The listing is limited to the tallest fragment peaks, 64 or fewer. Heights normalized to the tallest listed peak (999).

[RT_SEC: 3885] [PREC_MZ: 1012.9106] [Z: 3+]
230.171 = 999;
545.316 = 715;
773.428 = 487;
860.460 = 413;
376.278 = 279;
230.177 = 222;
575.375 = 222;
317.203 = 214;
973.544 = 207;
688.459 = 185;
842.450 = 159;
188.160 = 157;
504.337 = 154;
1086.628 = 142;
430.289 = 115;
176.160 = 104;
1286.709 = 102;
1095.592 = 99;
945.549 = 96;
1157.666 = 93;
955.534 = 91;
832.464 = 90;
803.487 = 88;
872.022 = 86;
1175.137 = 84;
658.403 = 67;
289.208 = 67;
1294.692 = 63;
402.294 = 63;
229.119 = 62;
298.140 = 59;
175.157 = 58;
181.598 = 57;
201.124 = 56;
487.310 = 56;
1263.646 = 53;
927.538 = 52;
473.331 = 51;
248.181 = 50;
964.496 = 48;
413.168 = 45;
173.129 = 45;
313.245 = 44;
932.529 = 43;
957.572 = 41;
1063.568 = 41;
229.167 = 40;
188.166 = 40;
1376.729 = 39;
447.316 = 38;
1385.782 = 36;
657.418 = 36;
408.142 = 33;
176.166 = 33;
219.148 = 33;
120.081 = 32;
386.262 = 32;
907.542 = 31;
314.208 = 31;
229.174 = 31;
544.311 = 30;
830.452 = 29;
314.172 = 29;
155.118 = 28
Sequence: (tmt)-SLDLDSIIAEVK(tmt)AQYEDIAQK(tmt)
ID confidence: very high
PTMs: a TMT 6/10/11-plex tag on the N-terminus, a TMT 6/10/11-plex tag on K12 and a TMT 6/10/11-plex tag on K21; Share of listed intensity explained: 80%; Bonds covered: 20 of 20; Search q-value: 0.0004; Source protein: Keratin, type II cytoskeletal 1 (KRT1, P04264); Position in protein: 344-364; Protein's organism: Homo sapiens; Measured neutral mass: 3035.710 Da; Residues whose order the peaks leave open: none
Annotation: 376.278 (y1 +K(tmt)), 504.337 (y2 +Q), 575.375 (y3 +A), 688.459 (y4 +I), 803.487 (y5 +D), 932.529 (y6 +E), 1095.592 (y7 +Y), 1294.692 (y9 +AQ), 317.203 (b1 +(tmt)-S), 430.289 (b2 +L), 545.316 (b3 +D), 658.403 (b4 +L), 773.428 (b5 +D), 860.460 (b6 +S), 973.544 (b7 +I), 1086.628 (b8 +I), 1157.666 (b9 +A), 1286.709 (b10 +E), 1385.782 (b11 +V), 872.022 (b12^2 +K(tmt)), 907.542 (b13^2 +A), 1175.137 (b17^2), 487.310 (y2-NH3), 842.450 (b6-H2O), 955.534 (b7-H2O), 289.208 (a1), 402.294 (a2), 832.464 (a6), 945.549 (a7), 173.129 (int(SI-CO)), 201.124 (int(SI)), 229.119 (int(LD)), 314.172 (int(IAE)), 314.208 (int(SII)), 408.142 (int(YED)), 657.418 (int(AEVK(tmt))), 230.171 (whole tag)

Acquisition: Sample from Rattus norvegicus. The sample: material: whole brain. The protease used was trypsin. Instrument: Orbitrap Fusion (fragmentation by HCD).